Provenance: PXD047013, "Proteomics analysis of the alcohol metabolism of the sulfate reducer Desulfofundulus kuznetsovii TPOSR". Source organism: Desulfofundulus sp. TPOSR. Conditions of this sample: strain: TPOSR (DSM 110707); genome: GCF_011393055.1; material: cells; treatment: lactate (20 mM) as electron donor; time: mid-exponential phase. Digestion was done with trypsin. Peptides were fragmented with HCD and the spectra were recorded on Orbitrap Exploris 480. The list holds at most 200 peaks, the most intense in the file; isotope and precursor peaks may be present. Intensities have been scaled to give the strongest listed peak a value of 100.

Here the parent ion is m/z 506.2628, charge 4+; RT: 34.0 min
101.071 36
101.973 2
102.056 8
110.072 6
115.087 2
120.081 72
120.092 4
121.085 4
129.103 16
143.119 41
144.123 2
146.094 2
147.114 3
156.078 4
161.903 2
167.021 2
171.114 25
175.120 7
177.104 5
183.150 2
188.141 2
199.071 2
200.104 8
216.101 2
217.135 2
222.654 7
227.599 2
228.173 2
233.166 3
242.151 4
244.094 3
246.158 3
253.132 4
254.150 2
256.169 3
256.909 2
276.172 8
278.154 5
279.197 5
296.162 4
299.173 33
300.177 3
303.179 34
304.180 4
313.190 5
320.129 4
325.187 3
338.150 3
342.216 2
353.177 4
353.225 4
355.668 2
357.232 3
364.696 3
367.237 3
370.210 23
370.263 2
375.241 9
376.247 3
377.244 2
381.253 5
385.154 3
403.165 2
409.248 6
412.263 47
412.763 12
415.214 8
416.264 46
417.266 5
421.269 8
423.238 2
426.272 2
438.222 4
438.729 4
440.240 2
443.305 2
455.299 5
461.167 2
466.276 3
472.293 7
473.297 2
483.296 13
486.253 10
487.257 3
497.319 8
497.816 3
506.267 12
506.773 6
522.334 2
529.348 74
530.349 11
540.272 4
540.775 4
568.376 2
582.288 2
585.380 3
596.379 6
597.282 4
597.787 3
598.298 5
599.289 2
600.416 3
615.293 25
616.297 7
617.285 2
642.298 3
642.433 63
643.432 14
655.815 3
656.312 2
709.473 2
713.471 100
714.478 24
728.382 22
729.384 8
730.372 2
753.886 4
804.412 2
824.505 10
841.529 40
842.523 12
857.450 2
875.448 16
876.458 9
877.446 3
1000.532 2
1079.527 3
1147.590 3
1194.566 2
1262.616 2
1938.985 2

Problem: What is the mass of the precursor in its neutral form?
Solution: (m/z − 1.00728) × 4 = 2021.022 Da.

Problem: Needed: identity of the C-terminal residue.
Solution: K, that is, lysine.

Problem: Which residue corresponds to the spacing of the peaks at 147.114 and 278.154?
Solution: Peak-to-peak difference 131.040; matches methionine (M), residue mass 131.040.

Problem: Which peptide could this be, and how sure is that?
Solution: FKVPLNEDGFFLEAHMK, probability 99%

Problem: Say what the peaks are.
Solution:
102.056,imm E
110.072,imm H
120.081,imm F
121.085,imm F M+1
129.103,y1-H2O
147.114,y1
276.172,b2
278.154,y2
325.187,PLN internal
338.150,EAH internal
357.232,b3-H2O
364.696,y6^2+
375.241,b3
376.247,b3 M+1
415.214,y3
438.222,y7^2+
472.293,b4
473.297,b4 M+1
486.253,y4
487.257,y4 M+1
540.272,y9^2+
540.775,y9^2+ M+1
582.288,b15^3+
585.380,b5
597.282,y5-H2O
615.293,y5
616.297,y5 M+1
728.382,y6
729.384,y6 M+1
804.412,b14^2+
857.450,y7-H2O
875.448,y7
876.458,y7 M+1
1079.527,y9
1147.590,b10
1194.566,y10

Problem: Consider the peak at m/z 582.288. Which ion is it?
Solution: m/z 582.288 = b15^3+; the first 15 residues (FKVPLNEDGFFLEAH), charge 3+.

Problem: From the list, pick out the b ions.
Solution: b2, b3, b4, b5, b10, b14 and b15.